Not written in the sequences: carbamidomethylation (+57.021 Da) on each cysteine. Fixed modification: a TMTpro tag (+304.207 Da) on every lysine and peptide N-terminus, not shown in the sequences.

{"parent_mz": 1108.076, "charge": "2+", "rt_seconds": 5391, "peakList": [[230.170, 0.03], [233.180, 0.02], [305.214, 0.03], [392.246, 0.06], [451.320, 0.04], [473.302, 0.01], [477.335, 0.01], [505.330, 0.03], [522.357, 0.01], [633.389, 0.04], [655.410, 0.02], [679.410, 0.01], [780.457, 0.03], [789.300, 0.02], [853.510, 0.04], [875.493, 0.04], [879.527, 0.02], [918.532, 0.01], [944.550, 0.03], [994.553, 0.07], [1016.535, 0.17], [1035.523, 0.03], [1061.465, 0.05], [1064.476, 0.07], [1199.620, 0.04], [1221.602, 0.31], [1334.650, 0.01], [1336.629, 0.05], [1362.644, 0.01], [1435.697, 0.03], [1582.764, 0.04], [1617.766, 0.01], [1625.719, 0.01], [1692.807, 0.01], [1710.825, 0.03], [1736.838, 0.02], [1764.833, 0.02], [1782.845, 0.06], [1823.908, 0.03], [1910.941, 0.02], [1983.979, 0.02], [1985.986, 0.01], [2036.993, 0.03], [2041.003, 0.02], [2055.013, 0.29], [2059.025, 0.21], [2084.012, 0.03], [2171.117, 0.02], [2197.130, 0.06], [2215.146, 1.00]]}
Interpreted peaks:
305.214 → tag ion
392.246 → b1
451.320 → y1
477.335 → a2
505.330 → b2
633.389 → b3
655.410 → y3
780.457 → b4
853.510 → y5
879.527 → b5
1016.535 → b6
1199.620 → y7
1334.650 → a8
1336.629 → y8
1362.644 → b8
1435.697 → y9
1582.764 → y10
1617.766 → b11
1692.807 → y11-H2O
1710.825 → y11
1736.838 → a12
1764.833 → b12
1823.908 → y12
2215.146 → precursor
Peptide: SIQFVDWCPTGFK with a sodium ion in place of a proton (+21.982 Da); the site is not settled
Probability: 90%
Observed mass: 2214.137 Da

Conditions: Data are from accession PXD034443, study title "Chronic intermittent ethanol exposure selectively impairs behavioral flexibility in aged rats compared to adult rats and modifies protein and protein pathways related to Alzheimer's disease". The material is from Rattus norvegicus. The sample: material: hippocampus; time: aged (70 weeks old at start); tmt mix: ethanol gavage and water gavage rats; fraction: 14. The peptides result from digestion with trypsin. Analysis was carried out on Q Exactive HF.